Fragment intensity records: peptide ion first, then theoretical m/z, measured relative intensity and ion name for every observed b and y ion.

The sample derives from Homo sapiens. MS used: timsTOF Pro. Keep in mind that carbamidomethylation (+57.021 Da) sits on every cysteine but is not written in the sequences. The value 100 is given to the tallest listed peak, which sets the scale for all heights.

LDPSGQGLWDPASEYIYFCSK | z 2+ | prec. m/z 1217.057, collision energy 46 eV
mz=394.18, abundance=59, assignment=y(3) | mz=413.20, abundance=59, assignment=b(4) | mz=541.24, abundance=89, assignment=y(4) | mz=598.28, abundance=30, assignment=b(6) | mz=655.30, abundance=47, assignment=b(7) | mz=704.31, abundance=100, assignment=y(5) | mz=768.39, abundance=35, assignment=b(8) | mz=817.39, abundance=36, assignment=y(6) | mz=954.47, abundance=48, assignment=b(9) | mz=1069.49, abundance=46, assignment=b(10)
mz=1166.55, abundance=34, assignment=b(11) | mz=1364.62, abundance=16, assignment=y(11)

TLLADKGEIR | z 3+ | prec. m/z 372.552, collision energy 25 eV
mz=288.20, abundance=96, assignment=y(2) | mz=359.20, abundance=27, assignment=y(6)²⁺ | mz=417.25, abundance=22, assignment=y(3) | mz=451.26, abundance=31, assignment=y(8)²⁺ | mz=474.27, abundance=71, assignment=y(4) | mz=507.80, abundance=30, assignment=y(9)²⁺ | mz=602.36, abundance=100, assignment=y(5) | mz=699.40, abundance=41, assignment=b(7) | mz=717.39, abundance=73, assignment=y(6) | mz=788.43, abundance=32, assignment=y(7)

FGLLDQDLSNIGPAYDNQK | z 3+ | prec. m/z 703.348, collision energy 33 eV
mz=318.18, abundance=33, assignment=b(3) | mz=389.21, abundance=39, assignment=y(3) | mz=418.20, abundance=100, assignment=y(7)²⁺ | mz=431.27, abundance=22, assignment=b(4) | mz=446.71, abundance=40, assignment=y(8)²⁺ | mz=504.24, abundance=30, assignment=y(4) | mz=546.29, abundance=79, assignment=b(5) | mz=560.28, abundance=44, assignment=y(10)²⁺ | mz=667.30, abundance=47, assignment=y(5) | mz=674.35, abundance=34, assignment=b(6)
mz=738.34, abundance=22, assignment=y(6) | mz=789.38, abundance=28, assignment=b(7) | mz=835.39, abundance=82, assignment=y(7) | mz=892.42, abundance=43, assignment=y(8) | mz=902.46, abundance=30, assignment=b(8) | mz=989.49, abundance=29, assignment=b(9) | mz=1005.50, abundance=21, assignment=y(9) | mz=1103.54, abundance=20, assignment=b(10) | mz=1119.54, abundance=28, assignment=y(10) | mz=1216.62, abundance=31, assignment=b(11)
mz=1273.64, abundance=22, assignment=b(12)